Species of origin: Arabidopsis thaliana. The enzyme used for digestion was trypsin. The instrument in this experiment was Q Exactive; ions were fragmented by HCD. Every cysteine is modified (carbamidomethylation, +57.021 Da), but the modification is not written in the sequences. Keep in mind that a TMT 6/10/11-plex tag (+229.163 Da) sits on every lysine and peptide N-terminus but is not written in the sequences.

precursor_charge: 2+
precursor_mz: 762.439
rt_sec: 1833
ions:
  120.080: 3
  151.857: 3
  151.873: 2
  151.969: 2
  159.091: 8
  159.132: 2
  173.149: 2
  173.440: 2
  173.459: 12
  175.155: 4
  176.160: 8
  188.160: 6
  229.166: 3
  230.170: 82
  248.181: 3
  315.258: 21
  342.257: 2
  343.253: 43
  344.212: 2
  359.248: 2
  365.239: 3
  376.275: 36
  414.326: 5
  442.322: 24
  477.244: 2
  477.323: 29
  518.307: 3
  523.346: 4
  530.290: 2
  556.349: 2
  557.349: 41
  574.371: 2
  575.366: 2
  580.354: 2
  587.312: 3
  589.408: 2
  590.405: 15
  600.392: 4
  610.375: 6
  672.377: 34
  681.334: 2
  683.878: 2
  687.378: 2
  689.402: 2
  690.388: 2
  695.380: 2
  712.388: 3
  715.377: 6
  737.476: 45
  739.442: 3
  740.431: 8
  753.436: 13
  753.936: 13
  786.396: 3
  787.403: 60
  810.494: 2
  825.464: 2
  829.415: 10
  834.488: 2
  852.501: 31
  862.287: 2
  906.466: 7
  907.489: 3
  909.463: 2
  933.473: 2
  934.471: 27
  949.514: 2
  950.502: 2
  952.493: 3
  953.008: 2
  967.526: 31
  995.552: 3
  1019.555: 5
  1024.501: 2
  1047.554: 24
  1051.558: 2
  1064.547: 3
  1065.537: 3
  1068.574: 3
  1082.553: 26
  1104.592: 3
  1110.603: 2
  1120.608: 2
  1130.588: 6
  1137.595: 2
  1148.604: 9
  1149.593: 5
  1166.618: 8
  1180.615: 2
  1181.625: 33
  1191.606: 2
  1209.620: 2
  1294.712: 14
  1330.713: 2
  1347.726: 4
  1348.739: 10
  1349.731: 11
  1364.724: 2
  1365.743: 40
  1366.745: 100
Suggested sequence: LVDDDFLTK 0.99
Matched intensity: 64%
Bond coverage: 8 of 8
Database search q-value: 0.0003
Order taken from the database: none
Peak annotations: 120.080 immonium F | 230.170 tag ion | 315.258 a1 | 343.253 b1 | 359.248 y1-NH3 | 376.275 y1 | 414.326 a2 | 442.322 b2 | 477.323 y2 | 557.349 b3 | 590.405 y3 | 672.377 b4 | 737.476 y4 | 753.436 parent-H2O(2+) | 753.936 parent-H2O(2+)+i | 787.403 b5 | 834.488 y5-H2O | 852.501 y5 | 934.471 b6 | 949.514 y6-H2O | 950.502 y6-NH3 | 967.526 y6 | 1019.555 a7 | 1047.554 b7 | 1064.547 y7-H2O | 1065.537 y7-NH3 | 1082.553 y7 | 1120.608 a8 | 1130.588 b8-H2O | 1148.604 b8 | 1181.625 y8